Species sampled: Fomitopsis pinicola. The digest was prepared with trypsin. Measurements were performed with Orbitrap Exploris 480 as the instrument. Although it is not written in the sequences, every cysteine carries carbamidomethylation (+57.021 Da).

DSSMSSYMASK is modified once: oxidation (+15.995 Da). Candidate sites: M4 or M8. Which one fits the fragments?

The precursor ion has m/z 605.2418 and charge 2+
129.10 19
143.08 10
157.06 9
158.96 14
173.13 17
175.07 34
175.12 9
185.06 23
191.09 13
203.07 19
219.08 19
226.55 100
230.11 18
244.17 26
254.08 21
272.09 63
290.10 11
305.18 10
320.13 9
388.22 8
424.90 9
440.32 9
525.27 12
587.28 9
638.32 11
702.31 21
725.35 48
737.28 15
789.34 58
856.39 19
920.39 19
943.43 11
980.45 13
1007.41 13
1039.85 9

The observation of y6 at 702.31 and y7 at 789.34 is consistent with M8 and inconsistent with M4. The position is M8, as in DSSMSSYM(ox)ASK.

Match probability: 99%
Peak annotations:
305.18,y3
702.31,y6
789.34,y7
920.39,y8
1007.41,y9
203.07,b2
290.10,b3
129.10,y1-H2O
388.22,y4-CH4SO
725.35,y7-CH4SO
856.39,y8-CH4SO
185.06,b2-H2O
272.09,b3-H2O
175.07,a2